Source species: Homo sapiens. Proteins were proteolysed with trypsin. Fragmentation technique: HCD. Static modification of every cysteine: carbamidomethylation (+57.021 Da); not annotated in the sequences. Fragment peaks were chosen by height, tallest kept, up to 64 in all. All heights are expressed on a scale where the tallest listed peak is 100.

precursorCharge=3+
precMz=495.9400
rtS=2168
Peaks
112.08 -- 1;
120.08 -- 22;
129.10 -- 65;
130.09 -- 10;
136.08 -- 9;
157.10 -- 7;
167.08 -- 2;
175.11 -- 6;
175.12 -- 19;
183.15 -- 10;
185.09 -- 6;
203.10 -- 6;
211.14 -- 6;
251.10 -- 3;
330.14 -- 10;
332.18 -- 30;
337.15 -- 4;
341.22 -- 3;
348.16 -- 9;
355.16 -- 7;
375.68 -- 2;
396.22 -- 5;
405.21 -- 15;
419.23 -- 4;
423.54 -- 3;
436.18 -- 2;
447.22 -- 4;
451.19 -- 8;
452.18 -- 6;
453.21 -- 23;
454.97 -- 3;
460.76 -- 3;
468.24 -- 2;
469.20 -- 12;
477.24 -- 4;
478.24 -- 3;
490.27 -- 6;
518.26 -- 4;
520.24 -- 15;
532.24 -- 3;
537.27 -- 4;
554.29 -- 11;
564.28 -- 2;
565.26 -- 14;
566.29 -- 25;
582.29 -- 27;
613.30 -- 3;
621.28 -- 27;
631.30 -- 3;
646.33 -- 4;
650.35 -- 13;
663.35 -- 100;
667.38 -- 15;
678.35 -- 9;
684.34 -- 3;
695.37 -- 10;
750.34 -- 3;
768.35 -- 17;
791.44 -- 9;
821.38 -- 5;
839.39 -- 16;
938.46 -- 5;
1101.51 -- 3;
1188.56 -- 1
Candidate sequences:
* [-17.0265]-QDKNLIKPLYDR (99%)
Precursor error: -0.4 ppm
Backbone bonds with an ion: 8 of 11
Source protein: Protein FAM13C (FAM13C, Q8NE31)
Protein positions: 416-427
Species: Homo sapiens
Measured neutral mass: 1484.798 Da
Ion assignments: 136.08 is Y immonium, 175.12 is y1, 183.15 is internal PL-CO, 211.14 is internal PL, 332.18 is y5++, 337.15 is b3-H2O, 341.22 is internal NLI, 355.16 is b3, 396.22 is y6++, 436.18 is y3-NH3, 451.19 is b4-H2O, 452.18 is b4-NH3, 453.21 is y3, 460.76 is b8++, 469.20 is b4, 490.27 is precursor-NH3+++, 554.29 is a5, 564.28 is b5-H2O, 565.26 is b5-NH3, 566.29 is y4, 582.29 is b5, 663.35 is y5, 667.38 is a6, 678.35 is b6-NH3, 695.37 is b6, 791.44 is y6